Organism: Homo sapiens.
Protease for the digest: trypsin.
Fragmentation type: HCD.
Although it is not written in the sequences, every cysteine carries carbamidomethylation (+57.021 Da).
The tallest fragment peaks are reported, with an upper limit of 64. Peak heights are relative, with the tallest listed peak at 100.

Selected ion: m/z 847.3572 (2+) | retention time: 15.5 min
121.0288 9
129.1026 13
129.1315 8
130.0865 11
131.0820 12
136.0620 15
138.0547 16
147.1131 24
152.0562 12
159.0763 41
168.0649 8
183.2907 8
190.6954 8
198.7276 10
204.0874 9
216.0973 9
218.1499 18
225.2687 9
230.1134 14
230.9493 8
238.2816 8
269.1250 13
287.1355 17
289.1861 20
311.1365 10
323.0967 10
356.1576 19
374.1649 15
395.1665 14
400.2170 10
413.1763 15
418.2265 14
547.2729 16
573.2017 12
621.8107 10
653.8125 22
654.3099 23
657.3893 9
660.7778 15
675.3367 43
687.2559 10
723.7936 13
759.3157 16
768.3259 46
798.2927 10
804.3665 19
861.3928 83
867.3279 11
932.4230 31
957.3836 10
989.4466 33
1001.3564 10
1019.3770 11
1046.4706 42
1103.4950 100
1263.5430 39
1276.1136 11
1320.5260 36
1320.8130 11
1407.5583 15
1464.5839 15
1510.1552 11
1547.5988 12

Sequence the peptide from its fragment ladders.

The precursor sits at m/z 847.3572 with charge 2+, so the neutral mass is 1692.700 Da.

The y series goes from the C-terminus, and its starting value is water plus a proton (19.018):
y1 147.1131: +128.0953 = K
y2 218.1499: +71.0368 = A
y3 289.1861: +71.0362 = A
y4 418.2265: +129.0404 = E
y5 547.2729: +129.0464 = E
y 675.3367: +128.0638 = tentatively Q, or A + G, order unknown
y 804.3665: +129.0298 = E
y 861.3928: +57.0263 = G
y 932.4230: +71.0302 = A
y 989.4466: +57.0236 = G
y 1046.4706: +57.0240 = G
y 1103.4950: +57.0244 = G
y 1263.5430: +160.0480 = C(+57.02)
Remainder from the last y ion to MH+: 430.16 = an unread stretch

b series, read from the N-terminus, beginning at a proton (1.007):
b2 159.0763: +158.0690 = tentatively A + S, or G + T, order unknown
b3 230.1134: +71.0371 = A
b4 287.1355: +57.0221 = G
b5 374.1649: +87.0294 = S
b 1019.3770: +645.2121 = an unread stretch
b 1547.5988: +528.2218 = an unread stretch
Last b -> MH+ - H2O (whole peptide): 128.10 = K

From b 374.1649, y 1263.5430 and the neutral mass: 57.01 = G

Together the steps give <gap 158.0690>AGSGCGGGAGE<gap 128.0638>EEAAK, with each open stretch written as its mass.

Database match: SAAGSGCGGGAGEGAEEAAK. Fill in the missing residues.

The gap of 158.0690 is SA, calculated 158.069.
The gap of 128.0638 is GA, calculated 128.059.
The whole peptide comes to 1692.701 Da, against 1692.700 measured.

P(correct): 99%
Labelled peaks:
147.11,y1 +K
218.15,y2 +A
289.19,y3 +A
418.23,y4 +E
547.27,y5 +E
675.34,y7 +GA
804.37,y8 +E
861.39,y9 +G
932.42,y10 +A
989.45,y11 +G
1046.47,y12 +G
1103.50,y13 +G
1263.54,y14 +C
1320.53,y15 +G
660.78,y15²⁺
1407.56,y16 +S
1464.58,y17 +G
768.33,y18²⁺ +A
159.08,b2 +SA
230.11,b3 +A
287.14,b4 +G
374.16,b5 +S
1019.38,b13
1547.60,b19
129.10,y1-H2O
130.09,y1-NH3
400.22,y4-H2O
723.79,y17-H2O²⁺
759.32,y18-H2O²⁺
269.13,b4-H2O
356.16,b5-H2O
413.18,b6-H2O
573.20,b7-H2O
687.26,b9-H2O
1001.36,b13-H2O
131.08,a2
216.10,int. AGS